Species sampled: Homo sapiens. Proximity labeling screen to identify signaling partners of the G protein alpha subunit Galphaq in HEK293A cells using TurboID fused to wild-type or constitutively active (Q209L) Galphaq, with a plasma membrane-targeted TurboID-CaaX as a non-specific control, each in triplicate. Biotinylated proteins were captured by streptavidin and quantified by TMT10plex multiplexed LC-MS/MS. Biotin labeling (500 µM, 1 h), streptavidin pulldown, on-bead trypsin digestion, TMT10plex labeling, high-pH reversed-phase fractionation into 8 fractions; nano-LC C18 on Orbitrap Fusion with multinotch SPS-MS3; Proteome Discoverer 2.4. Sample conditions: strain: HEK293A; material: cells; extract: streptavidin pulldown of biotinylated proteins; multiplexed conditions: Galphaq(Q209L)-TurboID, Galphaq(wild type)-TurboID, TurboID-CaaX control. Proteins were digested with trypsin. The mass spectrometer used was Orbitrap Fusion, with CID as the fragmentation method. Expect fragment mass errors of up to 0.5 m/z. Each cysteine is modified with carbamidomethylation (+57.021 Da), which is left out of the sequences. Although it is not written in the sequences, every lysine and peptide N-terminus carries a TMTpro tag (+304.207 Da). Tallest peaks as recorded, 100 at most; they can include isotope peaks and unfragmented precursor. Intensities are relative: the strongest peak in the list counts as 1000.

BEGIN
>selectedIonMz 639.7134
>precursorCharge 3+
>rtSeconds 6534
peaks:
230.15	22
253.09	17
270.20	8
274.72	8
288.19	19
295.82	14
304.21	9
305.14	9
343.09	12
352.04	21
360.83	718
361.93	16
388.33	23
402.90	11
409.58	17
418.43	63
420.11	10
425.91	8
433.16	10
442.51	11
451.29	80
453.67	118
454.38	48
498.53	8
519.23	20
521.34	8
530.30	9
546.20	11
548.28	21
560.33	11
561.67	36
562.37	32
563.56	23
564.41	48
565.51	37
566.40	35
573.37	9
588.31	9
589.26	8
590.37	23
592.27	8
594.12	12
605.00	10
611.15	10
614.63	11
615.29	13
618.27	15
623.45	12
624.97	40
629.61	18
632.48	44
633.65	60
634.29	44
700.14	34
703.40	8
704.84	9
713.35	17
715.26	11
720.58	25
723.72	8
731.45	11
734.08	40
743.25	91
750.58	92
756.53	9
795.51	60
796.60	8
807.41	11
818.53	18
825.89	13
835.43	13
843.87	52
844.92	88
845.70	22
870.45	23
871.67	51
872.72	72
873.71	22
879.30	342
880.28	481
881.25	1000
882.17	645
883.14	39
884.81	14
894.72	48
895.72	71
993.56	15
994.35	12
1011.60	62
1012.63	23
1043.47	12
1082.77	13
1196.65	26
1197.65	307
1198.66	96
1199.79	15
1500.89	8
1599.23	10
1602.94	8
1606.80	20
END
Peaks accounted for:
360.83  y3^2
1197.65  b8
453.67  y5^2
1198.66  b8 isotope
750.58  y10^2
451.29  y1
1011.60  b6
795.51  b4
632.48  b3
734.08  b10^2
700.14  y9^2
720.58  y3
1012.63  b6 isotope
519.23  b2
796.60  b4 isotope
Putative IDs:
1. LTIYSEADLRK - 99%
Modifications: only the fixed ones
Elemental formula: C74[13C]14H147N17[15N]4O25
Bond coverage: 7 of 10
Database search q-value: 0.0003
From protein: Pericentriolar material 1 protein (PCM1, Q15154)
Species: Homo sapiens
Precursor neutral mass: 1916.118 Da
Residues whose order the peaks leave open: S5-E6, A7-D8, L9-R10